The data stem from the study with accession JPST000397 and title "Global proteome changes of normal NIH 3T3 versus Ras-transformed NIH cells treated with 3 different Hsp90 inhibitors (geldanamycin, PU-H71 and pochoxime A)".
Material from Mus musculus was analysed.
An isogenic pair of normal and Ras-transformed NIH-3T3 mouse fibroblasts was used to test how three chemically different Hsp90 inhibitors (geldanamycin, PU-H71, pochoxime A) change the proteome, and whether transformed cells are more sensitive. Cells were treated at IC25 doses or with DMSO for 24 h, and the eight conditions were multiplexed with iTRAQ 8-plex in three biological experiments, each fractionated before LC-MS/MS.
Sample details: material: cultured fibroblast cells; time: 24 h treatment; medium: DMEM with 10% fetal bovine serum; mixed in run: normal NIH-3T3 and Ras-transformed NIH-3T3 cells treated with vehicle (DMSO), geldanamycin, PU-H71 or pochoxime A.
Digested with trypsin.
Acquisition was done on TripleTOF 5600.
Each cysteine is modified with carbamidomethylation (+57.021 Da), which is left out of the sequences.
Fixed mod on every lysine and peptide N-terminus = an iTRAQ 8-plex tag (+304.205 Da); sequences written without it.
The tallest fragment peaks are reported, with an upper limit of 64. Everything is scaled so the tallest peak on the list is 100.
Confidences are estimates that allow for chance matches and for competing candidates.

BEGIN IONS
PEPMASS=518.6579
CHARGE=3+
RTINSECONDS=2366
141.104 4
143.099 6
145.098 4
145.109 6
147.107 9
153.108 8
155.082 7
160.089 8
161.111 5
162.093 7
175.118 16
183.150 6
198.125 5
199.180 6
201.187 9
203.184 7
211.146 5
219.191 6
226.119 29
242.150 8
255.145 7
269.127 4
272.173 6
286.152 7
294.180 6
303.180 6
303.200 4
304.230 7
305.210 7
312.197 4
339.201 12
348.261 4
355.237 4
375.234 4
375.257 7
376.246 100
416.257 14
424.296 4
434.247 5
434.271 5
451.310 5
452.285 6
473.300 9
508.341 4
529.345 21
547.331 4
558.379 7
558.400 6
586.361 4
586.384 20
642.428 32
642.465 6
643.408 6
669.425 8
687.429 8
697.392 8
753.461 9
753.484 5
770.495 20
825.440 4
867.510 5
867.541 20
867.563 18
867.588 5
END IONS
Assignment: APLTPQLLLQR
Match confidence: 99%
Competing matches: none in contention
PTMs: only the fixed ones | Formula: C64[13C]7H124N19[15N]O18 | Calculated monoisotopic mass: 1552.9608 Da | Precursor error: -5.7 ppm | Species: Mus musculus | Measured neutral mass: 1552.952 Da
Peak annotations: 175.118 (y1+) | 198.125 (int PQ-CO) | 226.119 (int PQ) | 242.150 (int QL) | 286.152 (y2-NH3+) | 303.180 (y2+) | 305.210 (whole tag) | 339.201 (int PQL) | 348.261 (a1+) | 376.246 (b1+) | 416.257 (y3+) | 434.271 (y7++) | 452.285 (int PQLL) | 473.300 (b2+) | 529.345 (y4+) | 558.400 (a3+) | 586.384 (b3+) | 642.428 (y5+) | 669.425 (b4-H2O+) | 687.429 (b4+) | 753.461 (y6-NH3+) | 770.495 (y6+) | 867.541 (y7+)